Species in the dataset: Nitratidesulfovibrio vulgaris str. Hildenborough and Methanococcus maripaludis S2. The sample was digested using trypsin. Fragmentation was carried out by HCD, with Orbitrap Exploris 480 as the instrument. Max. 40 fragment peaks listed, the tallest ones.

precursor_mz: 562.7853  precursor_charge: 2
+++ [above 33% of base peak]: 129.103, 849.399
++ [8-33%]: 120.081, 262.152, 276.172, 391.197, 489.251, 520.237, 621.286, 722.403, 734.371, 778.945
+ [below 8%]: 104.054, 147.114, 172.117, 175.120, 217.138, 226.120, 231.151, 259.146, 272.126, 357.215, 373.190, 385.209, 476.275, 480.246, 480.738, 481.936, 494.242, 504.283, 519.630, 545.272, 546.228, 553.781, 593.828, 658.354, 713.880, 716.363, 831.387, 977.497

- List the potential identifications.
  - FKDLTEESR | 99%

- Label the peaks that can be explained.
  y1 +R = 175.120 | y2 +S = 262.152 | y4 +EE = 520.237 | y5 +T = 621.286 | y7 +DL = 849.399 | y8 +K = 977.497 | y8 2+ = 489.251 | b2 +FK = 276.172 | b3 +D = 391.197 | b4 +L = 504.283 | b6 +TE = 734.371 | y7-H2O = 831.387 | y8-H2O 2+ = 480.246 | y8-NH3 2+ = 480.738 | b2-NH3 = 259.146 | b3-H2O = 373.190 | b6-H2O = 716.363 | precursor-H2O 2+ = 553.781 | int(KDL) = 357.215 | imm F = 120.081